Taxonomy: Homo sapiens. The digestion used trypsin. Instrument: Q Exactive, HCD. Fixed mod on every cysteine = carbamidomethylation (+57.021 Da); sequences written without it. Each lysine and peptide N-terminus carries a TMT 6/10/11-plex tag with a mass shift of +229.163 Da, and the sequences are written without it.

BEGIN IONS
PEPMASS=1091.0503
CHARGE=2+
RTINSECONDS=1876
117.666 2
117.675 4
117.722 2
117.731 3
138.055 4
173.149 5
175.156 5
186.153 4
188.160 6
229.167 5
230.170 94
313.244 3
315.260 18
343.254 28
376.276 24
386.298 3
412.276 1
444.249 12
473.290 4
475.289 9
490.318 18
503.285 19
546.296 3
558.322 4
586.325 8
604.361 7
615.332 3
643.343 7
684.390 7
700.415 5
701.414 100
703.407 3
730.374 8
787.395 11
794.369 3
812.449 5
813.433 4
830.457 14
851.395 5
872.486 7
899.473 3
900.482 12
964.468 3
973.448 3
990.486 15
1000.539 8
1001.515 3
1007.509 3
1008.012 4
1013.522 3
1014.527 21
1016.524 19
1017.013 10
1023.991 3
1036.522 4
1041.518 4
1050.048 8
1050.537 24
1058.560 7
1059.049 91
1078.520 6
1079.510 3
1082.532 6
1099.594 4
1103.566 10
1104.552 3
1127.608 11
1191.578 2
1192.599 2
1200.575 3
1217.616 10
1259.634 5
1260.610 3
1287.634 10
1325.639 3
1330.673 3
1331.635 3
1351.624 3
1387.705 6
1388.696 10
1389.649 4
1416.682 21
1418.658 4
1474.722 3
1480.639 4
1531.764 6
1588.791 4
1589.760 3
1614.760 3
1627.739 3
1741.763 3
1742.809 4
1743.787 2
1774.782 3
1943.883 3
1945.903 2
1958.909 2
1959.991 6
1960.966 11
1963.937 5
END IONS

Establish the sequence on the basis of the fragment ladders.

For the precursor at m/z 1091.0503 in charge state 2+, the neutral mass is 2180.086 Da.

y ions in order from the C-terminus, measured from water plus a proton (19.018):
y1 376.276: +357.258 = K(+229.16)
y2 490.318: +114.042 = N
y3 604.361: +114.043 = N
y4 701.414: +97.053 = P
y5 830.457: +129.043 = E
y6 990.486: +160.029 = C(+57.02)
y7 1103.566: +113.080 = L/I
y8 1217.616: +114.050 = N
y 1531.764: +314.148 = a gap that may be Q + W (this step gives no order)
Gap between the last y ion and the whole peptide (MH+): 649.33 = residues not identified by this step

The b series goes from the N-terminus, and its starting value is a proton (1.007):
b1 343.254: +342.247 = L/I with the terminal +229.16
b2 503.285: +160.031 = C(+57.02)
b 794.369: +291.084 = a gap that may be C(+57.02) + M (this step gives no order)
b 851.395: +57.026 = G
b 1078.520: +227.125 = a gap that may be A + R, or L/I + N, or Q + V (this step gives no order)
b 1351.624: +273.104 = a gap that may be C(+57.02) + L/I, or S + W (this step gives no order)

Between the cleavages of b 503.285 and y 1531.764, by the precursor mass: 147.05 = M(+15.99)
Between the cleavages of b 794.369 and y 1531.764, by the precursor mass: 144.03 = residues not identified by this step
Between the cleavages of b 851.395 and y 1217.616, by the precursor mass: 113.09 = L/I

That gives LCM[+15.9949]<144.03>GLNLCEPNNK; these steps do not settle the rest. Any L could be I.

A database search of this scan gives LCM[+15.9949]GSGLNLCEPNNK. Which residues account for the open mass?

144.03: GS, 144.053 by calculation
The whole peptide comes to 2180.079 Da, against 2180.086 measured.

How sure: confident
Labelled peaks: tag ion (230.170); a1 (315.260); b1 (343.254); y1 (376.276); y2-NH3 (473.290); a2 (475.289); y2 (490.318); b2 (503.285); b3-CH4SO (586.325); y3 (604.361); b4-CH4SO (643.343); y4-NH3 (684.390); y4 (701.414); b5-CH4SO (730.374); b6-CH4SO (787.395); b5 (794.369); y5-H2O (812.449); y5-NH3 (813.433); y5 (830.457); b6 (851.395); b7-CH4SO (900.482); y6 (990.486); b8-CH4SO (1014.527); precursor-CH4SO²⁺ (1059.049); b8 (1078.520); precursor-NH3²⁺ (1082.532); y7 (1103.566); b9-CH4SO (1127.608); y8 (1217.616); b10-CH4SO (1287.634); b10 (1351.624); b11-CH4SO (1416.682); y12 (1531.764)